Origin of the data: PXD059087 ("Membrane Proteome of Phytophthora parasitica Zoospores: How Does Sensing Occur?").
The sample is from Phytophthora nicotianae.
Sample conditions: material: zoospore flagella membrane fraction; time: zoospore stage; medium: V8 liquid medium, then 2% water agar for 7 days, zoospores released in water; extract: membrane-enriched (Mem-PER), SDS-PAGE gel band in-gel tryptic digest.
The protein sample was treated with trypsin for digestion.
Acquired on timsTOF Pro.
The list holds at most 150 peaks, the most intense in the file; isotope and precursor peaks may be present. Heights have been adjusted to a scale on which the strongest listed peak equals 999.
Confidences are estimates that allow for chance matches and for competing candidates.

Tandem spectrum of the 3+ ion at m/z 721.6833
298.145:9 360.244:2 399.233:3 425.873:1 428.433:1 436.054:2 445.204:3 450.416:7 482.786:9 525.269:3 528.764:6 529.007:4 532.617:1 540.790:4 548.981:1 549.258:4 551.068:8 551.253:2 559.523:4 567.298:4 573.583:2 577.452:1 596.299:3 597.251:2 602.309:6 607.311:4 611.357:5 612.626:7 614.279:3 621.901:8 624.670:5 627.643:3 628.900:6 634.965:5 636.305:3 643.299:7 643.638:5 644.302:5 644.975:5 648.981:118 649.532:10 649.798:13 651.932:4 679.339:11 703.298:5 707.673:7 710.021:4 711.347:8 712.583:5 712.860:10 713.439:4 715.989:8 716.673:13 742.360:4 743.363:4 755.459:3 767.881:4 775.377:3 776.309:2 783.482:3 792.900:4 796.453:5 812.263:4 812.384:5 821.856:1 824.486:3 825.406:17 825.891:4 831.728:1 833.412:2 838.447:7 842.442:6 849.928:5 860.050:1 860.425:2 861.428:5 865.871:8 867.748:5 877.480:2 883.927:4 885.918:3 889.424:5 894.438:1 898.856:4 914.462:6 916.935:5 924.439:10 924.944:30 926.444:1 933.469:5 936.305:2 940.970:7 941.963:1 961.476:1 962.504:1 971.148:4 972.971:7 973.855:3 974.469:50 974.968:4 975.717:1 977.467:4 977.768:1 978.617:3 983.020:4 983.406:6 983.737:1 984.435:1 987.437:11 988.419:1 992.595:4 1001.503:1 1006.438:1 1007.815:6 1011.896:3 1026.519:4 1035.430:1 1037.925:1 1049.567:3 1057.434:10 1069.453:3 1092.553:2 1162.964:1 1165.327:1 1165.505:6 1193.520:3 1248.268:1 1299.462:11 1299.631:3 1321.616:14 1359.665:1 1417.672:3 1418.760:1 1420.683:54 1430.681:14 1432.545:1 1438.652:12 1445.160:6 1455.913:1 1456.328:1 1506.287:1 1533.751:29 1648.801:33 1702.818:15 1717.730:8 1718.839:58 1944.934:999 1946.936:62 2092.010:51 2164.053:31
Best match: AFPEANIVRPSNM[+15.9949]FGPEDR
Probability correct: 90%
Could also be: none
Mods: oxidation on M13
Mass error: +3.0 ppm
Precursor neutral mass: 2162.028 Da
Identified fragments: 1165.505: y10 | 1321.616: y11 | 1420.683: y12 | 1533.751: y13 | 1718.839: y15 | 924.439: y16 2+ | 1944.934: y17 | 972.971: y17 2+ | 648.981: y17 3+ | 2092.010: y18 | 445.204: b4 | 842.442: b8 | 703.298: y6-NH3 | 940.970: y17-CH4SO 2+ | 825.406: b8-NH3 | 525.269: internal PEANI